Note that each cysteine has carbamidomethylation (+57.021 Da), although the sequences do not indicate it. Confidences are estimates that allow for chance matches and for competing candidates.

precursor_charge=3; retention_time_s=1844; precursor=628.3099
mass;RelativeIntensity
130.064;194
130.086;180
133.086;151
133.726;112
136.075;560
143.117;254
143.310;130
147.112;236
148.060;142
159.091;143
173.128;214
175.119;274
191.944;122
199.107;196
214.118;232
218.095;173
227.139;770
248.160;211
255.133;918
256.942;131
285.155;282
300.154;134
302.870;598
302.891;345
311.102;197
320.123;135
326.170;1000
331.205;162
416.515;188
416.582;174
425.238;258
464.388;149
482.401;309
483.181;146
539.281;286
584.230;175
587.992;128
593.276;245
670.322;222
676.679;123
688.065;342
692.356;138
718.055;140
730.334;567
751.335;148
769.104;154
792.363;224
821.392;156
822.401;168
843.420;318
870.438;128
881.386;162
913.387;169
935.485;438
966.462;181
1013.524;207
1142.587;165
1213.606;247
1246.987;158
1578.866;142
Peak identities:
y1-NH3 130.086
y1 147.112
a2 227.139
y2 248.160
b2 255.133
internal AVN 285.155
internal EAV 300.154
b3 326.170
b4 425.238
internal HDTE 483.181
b5 539.281
y5 593.276
b6 670.322
y6 730.334
y7 843.420
y9 1013.524
y11 1213.606
Rank 1: [Delta:H(2)C(2)]-VEAVNMAEGIIHDTETK (90%)
PTMs: an acetaldehyde adduct on the N-terminus; Monoisotopic mass: 1881.9142 Da; Bond coverage: 11 of 16; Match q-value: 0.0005; From protein: Stress-70 protein, mitochondrial (Hspa9, P38647); Protein positions: 579-595; Measured neutral mass: 1881.908 Da; Order not shown by the fragments: V1-E2, A7-E8, G9-I10, D13-E15

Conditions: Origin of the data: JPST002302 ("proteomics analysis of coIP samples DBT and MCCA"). The sample originates from Mus musculus. Sample details: treatment: anti-DBT antibody pull-down. Proteins were cut into peptides with trypsin. Acquisition details: instrument Q Exactive, fragmentation HCD.